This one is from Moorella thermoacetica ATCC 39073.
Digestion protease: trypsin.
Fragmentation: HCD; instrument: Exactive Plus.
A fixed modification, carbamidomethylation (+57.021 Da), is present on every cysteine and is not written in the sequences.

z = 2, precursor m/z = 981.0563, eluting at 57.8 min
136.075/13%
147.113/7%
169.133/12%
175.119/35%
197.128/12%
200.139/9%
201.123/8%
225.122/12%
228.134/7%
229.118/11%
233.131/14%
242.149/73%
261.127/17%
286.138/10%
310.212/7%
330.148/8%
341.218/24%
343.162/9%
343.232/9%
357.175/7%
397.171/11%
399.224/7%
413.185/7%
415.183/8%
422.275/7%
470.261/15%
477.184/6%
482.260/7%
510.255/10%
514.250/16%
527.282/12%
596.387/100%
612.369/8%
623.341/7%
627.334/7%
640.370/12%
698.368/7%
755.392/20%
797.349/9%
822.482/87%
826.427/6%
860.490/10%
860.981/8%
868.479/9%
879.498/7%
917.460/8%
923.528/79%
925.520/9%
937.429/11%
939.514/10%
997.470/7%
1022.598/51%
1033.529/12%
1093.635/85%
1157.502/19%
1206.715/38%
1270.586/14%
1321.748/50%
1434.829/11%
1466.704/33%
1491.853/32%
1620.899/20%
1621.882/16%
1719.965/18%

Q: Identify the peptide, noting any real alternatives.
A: LQVEGLDIAVTPEPPVKR
Assignment confidence: near certain, 99%

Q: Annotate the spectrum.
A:
mz,ion
169.133,int(PV-CO)
175.119,y1
197.128,int(PV)
200.139,int(QV-CO)
201.123,int(VT)
225.122,b2-NH3
228.134,int(QV)
229.118,int(VE)
242.149,b2
286.138,int(VEG)
341.218,b3
357.175,int(QVE)
399.224,int(VEGL)
415.183,int(EGLD)
422.275,int(PPVK)
470.261,b4
510.255,b5-NH3
527.282,b5
596.387,y5
612.369,a6
623.341,b6-NH3
640.370,b6
755.392,b7
822.482,y7
860.490,y16^2+
868.479,b8
923.528,y8
939.514,b9
1022.598,y9
1093.635,y10
1206.715,y11
1321.748,y12
1434.829,y13
1491.853,y14
1620.899,y15
1719.965,y16

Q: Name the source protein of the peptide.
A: Ferredoxin (Moth_2112, Q2RGN5), residues 108 to 125; the same sequence is also encoded elsewhere (other genes: 2).

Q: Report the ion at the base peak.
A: For m/z 596.387, the assignment is y5: the last 5 residues (PPVKR), charge 1+.

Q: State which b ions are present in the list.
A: b2, b3, b4, b5, b6, b7, b8 and b9.

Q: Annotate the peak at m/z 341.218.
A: mz=341.218; ion=b3; description=the first 3 residues (LQV), charge 1+